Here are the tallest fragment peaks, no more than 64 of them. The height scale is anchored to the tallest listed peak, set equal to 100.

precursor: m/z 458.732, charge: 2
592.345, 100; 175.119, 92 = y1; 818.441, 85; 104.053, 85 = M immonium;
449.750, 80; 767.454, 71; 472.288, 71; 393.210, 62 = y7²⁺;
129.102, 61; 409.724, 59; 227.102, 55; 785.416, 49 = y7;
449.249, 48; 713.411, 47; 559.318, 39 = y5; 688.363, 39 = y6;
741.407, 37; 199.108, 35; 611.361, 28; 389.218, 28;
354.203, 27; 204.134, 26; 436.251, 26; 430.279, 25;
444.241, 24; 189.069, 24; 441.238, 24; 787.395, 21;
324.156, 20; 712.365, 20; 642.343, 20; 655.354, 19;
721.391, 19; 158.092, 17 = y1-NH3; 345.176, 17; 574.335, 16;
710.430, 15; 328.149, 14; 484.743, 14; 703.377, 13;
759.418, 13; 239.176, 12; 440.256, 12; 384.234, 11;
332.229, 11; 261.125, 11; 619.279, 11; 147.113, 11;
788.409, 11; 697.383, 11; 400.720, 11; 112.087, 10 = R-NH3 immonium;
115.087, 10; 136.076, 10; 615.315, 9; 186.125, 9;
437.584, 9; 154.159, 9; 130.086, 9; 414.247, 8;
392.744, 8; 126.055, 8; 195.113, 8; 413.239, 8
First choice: MPEAELAR
Probability: 0.98
PTMs: none; Formula: C38H65N11O13S; Theoretical neutral mass: 915.4484 Da; Explained intensity: 22%; Bond coverage: 4 of 7; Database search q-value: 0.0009; From protein: Lipoprotein signal peptidase (lspA, B2UM85); Protein positions: 82-89; Taxon: Akkermansia muciniphila; Precursor neutral mass: 915.449 Da

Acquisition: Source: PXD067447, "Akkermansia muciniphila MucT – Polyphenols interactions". Organism: Akkermansia muciniphila ATCC BAA-835. Sample conditions: strain: MucT (ATCC BAA-835); material: cells; medium: basal medium; treatment: vehicle control; time: 12 h. Protein cleavage by trypsin. Spectra were acquired by HCD fragmentation; the instrument was Orbitrap Exploris 480.